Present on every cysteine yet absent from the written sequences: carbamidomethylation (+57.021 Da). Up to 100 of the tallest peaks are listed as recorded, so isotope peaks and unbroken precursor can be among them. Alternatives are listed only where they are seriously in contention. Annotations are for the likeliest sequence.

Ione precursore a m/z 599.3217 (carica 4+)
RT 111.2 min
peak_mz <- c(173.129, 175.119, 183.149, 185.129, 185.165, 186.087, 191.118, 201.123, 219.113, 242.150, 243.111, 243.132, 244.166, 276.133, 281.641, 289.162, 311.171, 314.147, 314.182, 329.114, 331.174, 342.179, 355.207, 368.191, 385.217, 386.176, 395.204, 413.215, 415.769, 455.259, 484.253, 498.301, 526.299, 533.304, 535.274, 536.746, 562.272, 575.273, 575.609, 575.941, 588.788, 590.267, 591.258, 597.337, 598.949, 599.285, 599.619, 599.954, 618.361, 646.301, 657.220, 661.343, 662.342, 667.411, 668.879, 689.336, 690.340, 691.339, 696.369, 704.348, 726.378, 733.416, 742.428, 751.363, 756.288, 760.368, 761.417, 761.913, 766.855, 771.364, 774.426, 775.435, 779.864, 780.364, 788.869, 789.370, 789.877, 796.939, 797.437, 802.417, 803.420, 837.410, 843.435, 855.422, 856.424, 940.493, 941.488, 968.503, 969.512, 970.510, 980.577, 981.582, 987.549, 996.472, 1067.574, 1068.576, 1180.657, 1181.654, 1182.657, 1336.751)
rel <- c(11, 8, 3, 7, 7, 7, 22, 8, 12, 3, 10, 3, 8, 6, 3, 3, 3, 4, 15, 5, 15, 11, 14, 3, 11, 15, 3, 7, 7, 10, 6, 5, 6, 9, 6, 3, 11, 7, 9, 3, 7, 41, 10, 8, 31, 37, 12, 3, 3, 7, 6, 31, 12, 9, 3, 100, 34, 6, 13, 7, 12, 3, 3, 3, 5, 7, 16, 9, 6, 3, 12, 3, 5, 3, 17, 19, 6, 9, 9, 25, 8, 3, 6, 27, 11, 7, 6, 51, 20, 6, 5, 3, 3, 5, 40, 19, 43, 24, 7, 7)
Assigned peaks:
y3 +HAK	355.207
y4 +E	484.253
y5 +L	597.337
y6 +E	726.378
y7 +E	855.422
y8 +L	968.503
y9 +V	1067.574
y10 +L	1180.657
y12 +GV	1336.751
y12++	668.879
y15++ +GGA	761.417
y16++ +A	796.939
b3 +NRD	386.176
b5 +GF	590.267
b6 +V	689.336
b7 +I	802.417
y2-NH3	201.123
y7-H2O	837.410
a5	562.272
a6	661.343
a7	774.426
internal-IA	185.129
internal-AGG	186.087
internal-IAG	242.150
internal-LE	243.132
a6 iso1	662.342
b6 iso1	690.340
b6 iso2	691.339
y15++ iso1	761.913
a7 iso1	775.435
y16++ iso1	797.437
b7 iso1	803.420
y7 iso1	856.424
y8 iso1	969.512
y8 iso2	970.510
y9 iso1	1068.576
y10 iso1	1181.654
y10 iso2	1182.657
Best candidate: NRDGFVIAGGAGVLVLEELEHAK 99%
Mods: none
Chemical formula: C106H172N30O33
Explained intensity: 57%
Bonds covered: 14 of 22
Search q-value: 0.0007
Neutral mass: 2393.258 Da
Order not shown by the fragments: N1-D3, G4-F5, G9-A11, G12-V13, H21-K23

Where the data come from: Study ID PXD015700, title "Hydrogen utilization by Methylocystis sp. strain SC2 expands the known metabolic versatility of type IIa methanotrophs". Derived from Methylocystis hydrogenophila. Conditions of this sample: strain: SC2; material: cells. The proteins were cleaved with trypsin. Data acquired on Q Exactive.